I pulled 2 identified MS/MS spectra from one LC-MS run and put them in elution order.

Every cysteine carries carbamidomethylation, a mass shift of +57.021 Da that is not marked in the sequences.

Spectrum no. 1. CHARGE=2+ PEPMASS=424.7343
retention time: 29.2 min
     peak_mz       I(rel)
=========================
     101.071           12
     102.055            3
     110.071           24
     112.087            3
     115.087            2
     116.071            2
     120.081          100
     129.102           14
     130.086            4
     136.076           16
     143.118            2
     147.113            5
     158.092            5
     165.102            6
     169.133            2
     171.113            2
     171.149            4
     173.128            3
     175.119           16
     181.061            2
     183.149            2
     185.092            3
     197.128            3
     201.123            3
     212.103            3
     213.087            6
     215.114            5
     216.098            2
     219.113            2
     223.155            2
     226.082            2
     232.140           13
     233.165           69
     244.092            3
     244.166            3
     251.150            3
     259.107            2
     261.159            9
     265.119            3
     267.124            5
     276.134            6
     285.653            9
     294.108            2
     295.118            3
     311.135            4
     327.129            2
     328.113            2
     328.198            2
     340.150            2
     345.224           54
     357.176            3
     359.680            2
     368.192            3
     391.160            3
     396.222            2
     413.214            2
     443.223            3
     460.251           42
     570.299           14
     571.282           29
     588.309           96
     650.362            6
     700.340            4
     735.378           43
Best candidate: LFQDLGR (confidence 95%)
Modified residues: none
Explained intensity: 78%
Protein match: Maestro heat-like repeat-containing protein family member 6 (MROH6, A6NGR9)
Interpreted peaks:
120.081 F immonium
588.309 y5
233.165 a2
345.224 y3
735.378 y6
460.251 y4
571.282 y5-NH3
175.119 y1
570.299 y5-H2O
232.140 y2
101.071 Q immonium
285.653 y5-H2O^2
261.159 b2
276.134 int(FQ)
215.114 y2-NH3
158.092 y1-NH3
443.223 y4-NH3
244.092 int(QD)
391.160 int(FQD)
368.192 y6^2
112.087 R-NH3 immonium
357.176 int(QDL)
359.680 y6-NH3^2
328.198 y3-NH3
216.098 int(QD-CO)
143.118 int(LG-CO)
171.113 int(LG)

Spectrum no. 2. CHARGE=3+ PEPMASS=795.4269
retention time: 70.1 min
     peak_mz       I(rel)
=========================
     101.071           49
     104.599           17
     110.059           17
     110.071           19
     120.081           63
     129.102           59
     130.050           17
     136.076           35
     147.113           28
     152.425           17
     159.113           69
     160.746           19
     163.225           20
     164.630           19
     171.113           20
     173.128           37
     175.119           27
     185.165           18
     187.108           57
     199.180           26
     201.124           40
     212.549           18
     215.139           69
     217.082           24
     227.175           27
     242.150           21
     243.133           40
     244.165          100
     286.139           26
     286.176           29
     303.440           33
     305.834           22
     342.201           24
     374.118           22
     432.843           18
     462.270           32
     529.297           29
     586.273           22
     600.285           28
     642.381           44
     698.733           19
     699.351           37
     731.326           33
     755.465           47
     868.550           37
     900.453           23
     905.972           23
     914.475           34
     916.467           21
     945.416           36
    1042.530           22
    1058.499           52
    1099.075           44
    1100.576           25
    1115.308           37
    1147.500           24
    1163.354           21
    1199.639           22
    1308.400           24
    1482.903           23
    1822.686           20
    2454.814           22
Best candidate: ILDEEVFEGDIQQLLIIGDPK (confidence 99%)
Modified residues: none
Explained intensity: 34%
Interpreted peaks:
244.165 y2
120.081 F immonium
129.102 y1-H2O
101.071 Q immonium
755.465 y7
642.381 y6
699.351 b6
868.550 y8
529.297 y5
600.285 b5
147.113 y1
227.175 b2
199.180 a2
286.139 int(GDI)
342.201 b3
1147.500 b10
374.118 int(DEE)

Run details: Proteins were proteolysed with trypsin. The experiment used Q Exactive HF-X as its mass spectrometer.